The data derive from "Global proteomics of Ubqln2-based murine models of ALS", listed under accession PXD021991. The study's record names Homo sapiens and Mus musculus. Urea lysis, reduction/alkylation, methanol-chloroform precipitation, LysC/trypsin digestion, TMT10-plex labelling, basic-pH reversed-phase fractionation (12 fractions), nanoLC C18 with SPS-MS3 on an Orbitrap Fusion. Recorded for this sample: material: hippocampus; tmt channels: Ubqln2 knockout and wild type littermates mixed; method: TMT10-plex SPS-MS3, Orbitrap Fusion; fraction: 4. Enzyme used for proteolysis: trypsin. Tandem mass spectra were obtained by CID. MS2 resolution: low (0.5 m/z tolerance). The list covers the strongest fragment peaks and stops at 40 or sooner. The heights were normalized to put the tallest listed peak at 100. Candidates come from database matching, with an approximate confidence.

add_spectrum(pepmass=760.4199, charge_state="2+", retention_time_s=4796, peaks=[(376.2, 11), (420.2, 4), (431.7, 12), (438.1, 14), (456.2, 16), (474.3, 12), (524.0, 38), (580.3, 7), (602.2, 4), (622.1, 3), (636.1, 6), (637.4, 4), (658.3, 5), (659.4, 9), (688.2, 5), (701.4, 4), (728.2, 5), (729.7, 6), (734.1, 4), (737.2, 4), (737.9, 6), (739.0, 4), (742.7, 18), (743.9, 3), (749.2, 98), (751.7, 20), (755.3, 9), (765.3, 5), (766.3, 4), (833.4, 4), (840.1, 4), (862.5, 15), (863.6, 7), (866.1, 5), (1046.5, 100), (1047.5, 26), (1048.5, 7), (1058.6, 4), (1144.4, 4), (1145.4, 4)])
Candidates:
  TTGTLPSPQNFK(tmt): 0.99
Mods: a TMT 6/10/11-plex tag on K12; Formula: C65[13C]4H111N16[15N]O21; Calculated mass: 1518.8245 Da; Precursor mass error: +0.5 ppm; Matched intensity: 54%; Cleavages seen: 7 of 11; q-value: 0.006; Protein: MAGUK p55 subfamily member 3 (Mpp3, O88910)
Labelled peaks: y1 at 376.2 | b5-H2O at 456.2 | b5 at 474.3 | y7++ at 524.0 | y8++ at 580.3 | y3 at 637.4 | b7 at 658.3 | y10++ at 659.4 | p-H2O++ at 751.7 | b8 at 755.3 | y5 at 862.5 | y5 13C at 863.6 | y7 at 1046.5 | y7 13C at 1047.5 | b11 at 1144.4